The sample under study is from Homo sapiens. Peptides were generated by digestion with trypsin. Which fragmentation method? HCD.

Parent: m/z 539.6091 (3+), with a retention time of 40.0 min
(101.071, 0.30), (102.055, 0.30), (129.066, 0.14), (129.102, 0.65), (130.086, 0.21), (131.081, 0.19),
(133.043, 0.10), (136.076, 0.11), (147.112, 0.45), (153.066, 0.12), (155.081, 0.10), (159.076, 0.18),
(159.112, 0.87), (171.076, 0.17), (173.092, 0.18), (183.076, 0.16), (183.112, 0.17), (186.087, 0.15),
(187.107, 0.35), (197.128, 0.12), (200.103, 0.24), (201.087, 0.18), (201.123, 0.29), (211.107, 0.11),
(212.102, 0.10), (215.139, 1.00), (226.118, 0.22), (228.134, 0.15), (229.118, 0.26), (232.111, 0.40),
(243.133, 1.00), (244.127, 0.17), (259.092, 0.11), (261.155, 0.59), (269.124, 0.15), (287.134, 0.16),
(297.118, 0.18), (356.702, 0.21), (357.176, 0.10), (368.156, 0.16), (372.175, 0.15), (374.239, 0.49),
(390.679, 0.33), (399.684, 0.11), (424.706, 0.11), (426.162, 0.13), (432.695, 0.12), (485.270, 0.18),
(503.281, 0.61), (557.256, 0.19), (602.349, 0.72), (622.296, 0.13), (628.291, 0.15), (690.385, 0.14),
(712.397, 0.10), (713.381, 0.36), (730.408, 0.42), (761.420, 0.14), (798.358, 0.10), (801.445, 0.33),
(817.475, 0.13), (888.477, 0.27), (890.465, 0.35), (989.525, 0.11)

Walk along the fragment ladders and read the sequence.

The neutral mass is 1615.805 Da for the 3+ precursor at m/z 539.6091.

The y ladder begins at 19.018 (water plus a proton) and is read from the C-terminus:
y1 147.112: +128.094 = K
y2 261.155: +114.043 = N
y3 374.239: +113.084 = L/I
y4 503.281: +129.042 = E
y5 602.349: +99.068 = V
y6 730.408: +128.059 = Q
y7 801.445: +71.037 = A
y8 888.477: +87.032 = S
y9 989.525: +101.048 = T
From the last y ion to the whole peptide (MH+): 627.29 = an unresolved gap

We read the b series from the N-terminus, starting from a proton (1.007):
b2 243.133: +242.126 = a gap that fits E + L/I, or K + N (order open)
b3 372.175: +129.042 = E
b ion 557.256: +185.081 = a gap that fits A + N, or G + Q (order open)
b ion 628.291: +71.035 = A

So far the sequence reads {242.126}E{185.081}ATSAQVELNK, with masses in place of the unread parts. L = Leu or Ile.

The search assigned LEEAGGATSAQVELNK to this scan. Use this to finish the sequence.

LE accounts for the 242.126 gap (calc. 242.127).
AGG accounts for the 185.081 gap (calc. 185.080).
Whole peptide: calculated 1615.805 Da, measured 1615.805.

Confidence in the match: 99%
Annotation: 101.071 -> imm(Q), 102.055 -> imm(E), 129.066 -> internal-AG, 129.102 -> y1-H2O, 130.086 -> y1-NH3, 131.081 -> y2^2, 147.112 -> y1, 155.081 -> internal-AT-H2O, 159.076 -> internal-SA, 173.092 -> internal-AT, 183.076 -> internal-EA-H2O, 186.087 -> internal-AGG, 200.103 -> internal-AQ, 201.087 -> internal-EA, 201.123 -> internal-VE-CO, 211.107 -> internal-VE-H2O, 215.139 -> a2, 228.134 -> internal-QV, 229.118 -> internal-VE, 243.133 -> b2, 244.127 -> y2-NH3, 259.092 -> internal-EE, 261.155 -> y2, 269.124 -> internal-SAQ-H2O, 287.134 -> internal-SAQ, 356.702 -> y6-H2O^2, 357.176 -> internal-QVE, 372.175 -> b3, 374.239 -> y3, 485.270 -> y4-H2O, 503.281 -> y4, 557.256 -> b6, 602.349 -> y5, 628.291 -> b7, 712.397 -> y6-H2O, 713.381 -> y6-NH3, 730.408 -> y6, 798.358 -> b9-H2O, 801.445 -> y7, 888.477 -> y8, 989.525 -> y9